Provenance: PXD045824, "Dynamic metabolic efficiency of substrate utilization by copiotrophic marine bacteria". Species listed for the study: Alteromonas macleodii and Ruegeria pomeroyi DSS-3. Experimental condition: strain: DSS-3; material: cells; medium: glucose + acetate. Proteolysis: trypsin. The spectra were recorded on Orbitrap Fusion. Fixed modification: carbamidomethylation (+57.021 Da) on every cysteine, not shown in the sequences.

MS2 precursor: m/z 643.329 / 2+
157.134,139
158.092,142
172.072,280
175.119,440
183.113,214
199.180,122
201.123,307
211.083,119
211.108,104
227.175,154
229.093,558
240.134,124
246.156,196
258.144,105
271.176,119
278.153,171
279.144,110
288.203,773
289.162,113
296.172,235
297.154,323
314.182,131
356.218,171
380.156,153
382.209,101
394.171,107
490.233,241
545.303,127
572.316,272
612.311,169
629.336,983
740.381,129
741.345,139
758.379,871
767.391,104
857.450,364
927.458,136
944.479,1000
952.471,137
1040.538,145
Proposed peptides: {"GNGLSVEGPSVRN": "99%"}
Modifications: none | Molecular formula: C52H88N18O20 | Calculated mass: 1284.6422 Da | Protein match: SoxAX cytochrome complex subunit A (soxA, Q5LUQ7) | Neutral mass: 1284.643 Da
Peak labels: y2 289.16; y5 572.32; y6 629.34; y7 758.38; y8 857.45; y9 944.48; b2 172.07; b3 229.09; y6-NH3 612.31; y9-NH3 927.46; y10-NH3 1040.54; b3-H2O 211.08; internal-LS-H2O 183.11; internal-LS 201.12; internal-GLS-H2O 240.13; internal-GLS 258.14